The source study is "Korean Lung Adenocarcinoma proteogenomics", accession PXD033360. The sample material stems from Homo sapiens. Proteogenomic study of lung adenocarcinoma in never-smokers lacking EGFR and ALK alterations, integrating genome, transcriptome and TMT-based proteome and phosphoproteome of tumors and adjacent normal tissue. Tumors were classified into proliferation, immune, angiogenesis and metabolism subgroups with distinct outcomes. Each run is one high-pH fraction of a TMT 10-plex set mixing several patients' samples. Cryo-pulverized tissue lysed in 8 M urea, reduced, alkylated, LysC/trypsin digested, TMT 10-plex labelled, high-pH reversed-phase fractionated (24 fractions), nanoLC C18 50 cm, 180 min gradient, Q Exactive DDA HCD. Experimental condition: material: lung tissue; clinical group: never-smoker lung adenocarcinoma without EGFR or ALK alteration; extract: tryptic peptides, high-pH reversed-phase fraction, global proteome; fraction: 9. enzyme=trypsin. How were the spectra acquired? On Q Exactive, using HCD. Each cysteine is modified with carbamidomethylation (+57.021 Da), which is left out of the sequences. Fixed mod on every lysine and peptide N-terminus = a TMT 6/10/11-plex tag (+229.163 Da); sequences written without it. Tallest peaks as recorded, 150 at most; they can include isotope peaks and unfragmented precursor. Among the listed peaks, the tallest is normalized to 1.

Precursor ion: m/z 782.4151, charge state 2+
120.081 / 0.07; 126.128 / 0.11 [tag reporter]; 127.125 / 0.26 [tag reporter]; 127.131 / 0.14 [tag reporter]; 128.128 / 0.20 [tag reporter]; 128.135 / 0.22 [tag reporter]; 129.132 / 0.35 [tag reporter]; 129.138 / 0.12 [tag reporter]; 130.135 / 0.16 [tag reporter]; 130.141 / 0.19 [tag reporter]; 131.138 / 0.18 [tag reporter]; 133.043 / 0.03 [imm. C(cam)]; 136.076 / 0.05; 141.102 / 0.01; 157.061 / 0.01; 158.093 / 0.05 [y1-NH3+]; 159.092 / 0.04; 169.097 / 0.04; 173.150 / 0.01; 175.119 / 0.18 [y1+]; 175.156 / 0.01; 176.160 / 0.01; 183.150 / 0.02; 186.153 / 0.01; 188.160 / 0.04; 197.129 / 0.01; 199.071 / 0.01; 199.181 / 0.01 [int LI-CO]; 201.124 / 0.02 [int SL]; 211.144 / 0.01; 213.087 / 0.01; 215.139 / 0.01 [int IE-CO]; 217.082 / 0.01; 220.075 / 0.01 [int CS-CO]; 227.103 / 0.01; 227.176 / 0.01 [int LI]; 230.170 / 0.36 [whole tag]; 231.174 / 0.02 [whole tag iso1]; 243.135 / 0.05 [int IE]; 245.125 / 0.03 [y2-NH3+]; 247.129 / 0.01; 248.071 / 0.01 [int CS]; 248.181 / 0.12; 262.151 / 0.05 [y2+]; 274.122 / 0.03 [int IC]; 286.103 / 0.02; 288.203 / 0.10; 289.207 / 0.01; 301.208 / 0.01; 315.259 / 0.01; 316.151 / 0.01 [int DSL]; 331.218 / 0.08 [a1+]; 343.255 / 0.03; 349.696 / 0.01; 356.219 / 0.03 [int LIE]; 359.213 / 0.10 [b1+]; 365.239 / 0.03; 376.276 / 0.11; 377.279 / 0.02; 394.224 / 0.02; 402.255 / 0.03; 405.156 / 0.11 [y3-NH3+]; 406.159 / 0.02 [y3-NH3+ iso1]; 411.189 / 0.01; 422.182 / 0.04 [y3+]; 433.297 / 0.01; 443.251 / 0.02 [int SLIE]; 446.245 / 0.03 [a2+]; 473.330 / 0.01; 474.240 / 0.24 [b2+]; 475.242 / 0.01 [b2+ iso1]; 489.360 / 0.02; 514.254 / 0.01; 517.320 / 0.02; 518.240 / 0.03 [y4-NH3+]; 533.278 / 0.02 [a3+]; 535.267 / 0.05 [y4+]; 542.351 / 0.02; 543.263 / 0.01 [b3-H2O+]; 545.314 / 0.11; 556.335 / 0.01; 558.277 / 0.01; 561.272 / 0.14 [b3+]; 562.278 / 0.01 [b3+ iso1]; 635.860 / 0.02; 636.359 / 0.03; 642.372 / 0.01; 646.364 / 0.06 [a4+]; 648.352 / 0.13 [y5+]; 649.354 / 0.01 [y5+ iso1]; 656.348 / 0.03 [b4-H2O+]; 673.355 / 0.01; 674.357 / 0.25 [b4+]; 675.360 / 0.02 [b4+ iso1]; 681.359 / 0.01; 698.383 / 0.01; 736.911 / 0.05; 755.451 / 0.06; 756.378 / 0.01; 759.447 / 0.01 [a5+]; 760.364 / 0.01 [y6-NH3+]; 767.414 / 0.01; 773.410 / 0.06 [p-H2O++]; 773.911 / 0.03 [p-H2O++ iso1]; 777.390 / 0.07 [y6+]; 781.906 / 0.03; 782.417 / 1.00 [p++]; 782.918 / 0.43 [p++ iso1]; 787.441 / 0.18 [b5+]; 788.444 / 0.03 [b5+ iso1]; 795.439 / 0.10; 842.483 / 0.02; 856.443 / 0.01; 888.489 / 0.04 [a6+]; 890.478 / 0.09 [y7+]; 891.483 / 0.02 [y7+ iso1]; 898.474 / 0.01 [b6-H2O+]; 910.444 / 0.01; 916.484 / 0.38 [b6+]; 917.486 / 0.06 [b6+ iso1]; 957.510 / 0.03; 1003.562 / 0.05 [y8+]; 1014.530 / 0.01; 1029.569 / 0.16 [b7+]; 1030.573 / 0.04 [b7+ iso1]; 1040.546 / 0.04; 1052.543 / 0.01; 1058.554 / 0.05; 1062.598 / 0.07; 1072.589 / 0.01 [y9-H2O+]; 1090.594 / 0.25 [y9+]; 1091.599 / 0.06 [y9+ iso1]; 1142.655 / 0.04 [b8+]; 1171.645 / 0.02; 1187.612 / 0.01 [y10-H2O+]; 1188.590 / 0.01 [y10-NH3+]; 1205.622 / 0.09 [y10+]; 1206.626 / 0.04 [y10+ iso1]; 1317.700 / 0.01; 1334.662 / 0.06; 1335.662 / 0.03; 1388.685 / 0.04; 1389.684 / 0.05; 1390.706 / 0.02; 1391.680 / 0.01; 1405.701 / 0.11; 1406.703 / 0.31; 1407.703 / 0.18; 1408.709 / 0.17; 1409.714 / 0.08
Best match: EDSLIEIICSR
Conf.: very high
PTMs: only the fixed ones
Intensity explained: 73%
Cleavages seen: 10 of 10
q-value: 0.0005
Neutral mass: 1562.816 Da
Peptide ends: one end was not made by the enzyme